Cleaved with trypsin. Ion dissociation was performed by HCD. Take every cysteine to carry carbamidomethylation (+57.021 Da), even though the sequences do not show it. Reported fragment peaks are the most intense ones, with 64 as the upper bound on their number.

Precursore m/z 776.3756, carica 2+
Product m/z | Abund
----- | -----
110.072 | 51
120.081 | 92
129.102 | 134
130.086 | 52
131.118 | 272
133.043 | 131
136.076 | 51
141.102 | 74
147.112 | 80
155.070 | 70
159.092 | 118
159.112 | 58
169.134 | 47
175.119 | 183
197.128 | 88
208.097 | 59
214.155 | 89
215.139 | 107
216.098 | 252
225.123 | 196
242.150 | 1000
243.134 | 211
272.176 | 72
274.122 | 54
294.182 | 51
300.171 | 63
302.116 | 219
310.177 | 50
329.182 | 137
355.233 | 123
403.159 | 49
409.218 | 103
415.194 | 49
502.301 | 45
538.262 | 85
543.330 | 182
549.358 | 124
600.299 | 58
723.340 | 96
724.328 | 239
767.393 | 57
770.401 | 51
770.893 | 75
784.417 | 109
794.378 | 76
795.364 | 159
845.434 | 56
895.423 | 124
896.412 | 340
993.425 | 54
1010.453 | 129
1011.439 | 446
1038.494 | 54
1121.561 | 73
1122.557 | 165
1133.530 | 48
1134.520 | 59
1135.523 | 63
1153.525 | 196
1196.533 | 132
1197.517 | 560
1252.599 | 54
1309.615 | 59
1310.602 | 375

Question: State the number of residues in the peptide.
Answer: 13 residues.

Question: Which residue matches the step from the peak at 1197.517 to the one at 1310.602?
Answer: They sit 113.085 apart, and that matches leucine or isoleucine (L/I) (residue mass 113.084).

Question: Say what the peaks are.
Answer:
175.12: y1+ +R
409.22: y3+ +SF
538.26: y4+ +E
724.33: y6+ +GQ[+0.9840]
795.36: y7+ +A
896.41: y8+ +T
1011.44: y9+ +D
1197.52: y10+ +W
1310.60: y11+ +I
242.15: b2+ +LQ
355.23: b3+ +I
993.43: y9-H2O+
225.12: b2-NH3+
214.16: a2+
272.18: IW-CO internal
300.17: IW internal
302.12: WD internal
403.16: WDT internal
120.08: Imm-F
159.09: Imm-W

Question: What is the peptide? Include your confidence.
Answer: LQIWDTAGQ[+0.9840]ESFR (almost certain)

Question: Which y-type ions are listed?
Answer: y1, y3, y4, y6, y7, y8, y9, y10 and y11.

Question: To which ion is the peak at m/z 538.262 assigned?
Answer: The peak at m/z 538.262 is y4+: the last 4 residues (ESFR), charge 1+.

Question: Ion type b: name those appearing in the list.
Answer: b2 and b3.